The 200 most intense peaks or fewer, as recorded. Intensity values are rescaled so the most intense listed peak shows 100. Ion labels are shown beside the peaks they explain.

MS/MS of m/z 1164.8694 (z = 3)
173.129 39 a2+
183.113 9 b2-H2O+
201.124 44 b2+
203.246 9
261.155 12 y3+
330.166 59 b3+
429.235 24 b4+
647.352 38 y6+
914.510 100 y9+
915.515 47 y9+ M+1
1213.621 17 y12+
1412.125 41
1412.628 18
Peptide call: TVEVLEGESC(cam)SFEC(cam)VLSHESPSDPAVWTVGGK - about even
Measured neutral mass: 3491.586 Da

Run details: Sample organism: Mus musculus. Sample details: material: soleus muscle fiber sarcoplasm, laser-microdissected; extract: tryptic digest. The peptides come from proteins digested with trypsin. The measurements were made on Q Exactive.